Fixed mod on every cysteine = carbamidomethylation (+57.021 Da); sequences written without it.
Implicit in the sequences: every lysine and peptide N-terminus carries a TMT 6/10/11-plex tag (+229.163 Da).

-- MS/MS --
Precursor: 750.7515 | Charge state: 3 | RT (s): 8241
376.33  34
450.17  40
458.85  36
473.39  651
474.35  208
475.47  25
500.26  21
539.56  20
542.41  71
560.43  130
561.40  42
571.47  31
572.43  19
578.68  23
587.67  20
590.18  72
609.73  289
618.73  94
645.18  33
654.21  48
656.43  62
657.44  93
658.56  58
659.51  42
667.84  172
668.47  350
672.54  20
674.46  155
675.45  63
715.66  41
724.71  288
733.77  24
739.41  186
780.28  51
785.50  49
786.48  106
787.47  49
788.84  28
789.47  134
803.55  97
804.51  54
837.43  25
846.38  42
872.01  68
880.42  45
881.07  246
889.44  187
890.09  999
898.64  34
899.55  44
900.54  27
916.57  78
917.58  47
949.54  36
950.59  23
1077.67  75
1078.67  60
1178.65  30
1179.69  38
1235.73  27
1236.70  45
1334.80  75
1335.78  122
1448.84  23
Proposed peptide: DLLTNYQTGVLENSPK
Probability: 99%
Molecular formula: C94[13C]8H166N22[15N]2O32; Error: +0.8 ppm; Matched intensity: 51%; Backbone bonds with an ion: 13 of 15; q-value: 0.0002; Source protein: Helicase ARIP4 (RAD54L2, Q9Y4B4); Species: Homo sapiens
Explained peaks: [(376.33, "y1"), (458.85, "y6²⁺"), (473.39, "y2"), (474.35, "y2 iso1"), (542.41, "y3-H2O"), (560.43, "y3"), (561.40, "y3 iso1"), (571.47, "b3"), (618.73, "b9²⁺"), (656.43, "y4-H2O"), (657.44, "y4-NH3"), (667.84, "b10²⁺"), (672.54, "b4"), (674.46, "y4"), (675.45, "y4 iso1"), (724.71, "b11²⁺"), (785.50, "y5-H2O"), (786.48, "b5"), (787.47, "b5 iso1"), (803.55, "y5"), (804.51, "y5 iso1"), (889.44, "b14²⁺"), (898.64, "y6-H2O"), (899.55, "y6-NH3"), (900.54, "y6-NH3 iso1"), (916.57, "y6"), (917.58, "y6 iso1"), (949.54, "b6"), (950.59, "b6 iso1"), (1077.67, "b7"), (1078.67, "b7 iso1"), (1178.65, "b8"), (1235.73, "b9"), (1334.80, "b10")]

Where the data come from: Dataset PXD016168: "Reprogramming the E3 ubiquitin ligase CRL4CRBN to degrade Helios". This sample is of Homo sapiens origin. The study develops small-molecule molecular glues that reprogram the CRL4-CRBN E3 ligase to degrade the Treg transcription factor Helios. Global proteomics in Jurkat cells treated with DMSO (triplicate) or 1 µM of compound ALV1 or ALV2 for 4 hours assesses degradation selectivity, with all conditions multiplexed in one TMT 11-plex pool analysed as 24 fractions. Sample conditions: run type: fraction series; strain: Jurkat; material: cells; health: T-cell acute lymphoblastic leukemia cell line; time: 4 hours; tmt channels: vehicle (DMSO) x3, ALV1 1 µM, ALV2 1 µM; fraction: 15. The proteins were cleaved with trypsin. Fragmentation: CID; instrument: Orbitrap Fusion Lumos. Fragment masses are of low resolution, good to about 0.5 m/z.